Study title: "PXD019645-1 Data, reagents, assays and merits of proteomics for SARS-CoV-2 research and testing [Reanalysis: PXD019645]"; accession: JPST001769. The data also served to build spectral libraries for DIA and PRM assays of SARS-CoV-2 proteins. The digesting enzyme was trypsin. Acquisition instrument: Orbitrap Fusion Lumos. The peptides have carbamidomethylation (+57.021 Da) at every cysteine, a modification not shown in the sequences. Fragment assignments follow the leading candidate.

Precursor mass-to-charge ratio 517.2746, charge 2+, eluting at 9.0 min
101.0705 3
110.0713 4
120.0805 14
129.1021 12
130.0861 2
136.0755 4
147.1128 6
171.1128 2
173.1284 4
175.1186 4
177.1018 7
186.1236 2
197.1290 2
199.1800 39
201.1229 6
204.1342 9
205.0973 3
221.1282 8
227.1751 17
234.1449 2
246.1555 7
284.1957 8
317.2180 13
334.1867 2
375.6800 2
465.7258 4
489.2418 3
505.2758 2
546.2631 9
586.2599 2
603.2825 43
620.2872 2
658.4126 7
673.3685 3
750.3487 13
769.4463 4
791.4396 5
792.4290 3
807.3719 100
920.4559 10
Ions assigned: [(120.0805, "imm. F"), (171.1128, "int(LG)"), (175.1186, "y(1)"), (177.1018, "int(GF-CO)"), (199.1800, "a(2)"), (205.0973, "int(GF)"), (227.1751, "b(2)"), (246.1555, "y(2)"), (284.1957, "b(3)"), (375.6800, "y(8)++"), (489.2418, "y(5)"), (546.2631, "y(6)"), (586.2599, "y(7)-NH3"), (603.2825, "y(7)"), (750.3487, "y(8)"), (807.3719, "y(9)"), (920.4559, "y(10)")]
Likeliest peptide: LLGFGGGGEAR [99%]
Chemical formula: C45H72N14O14
Backbone bonds with an ion: 8 of 10
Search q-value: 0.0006
Order not fixed by the main ion series: G7-E9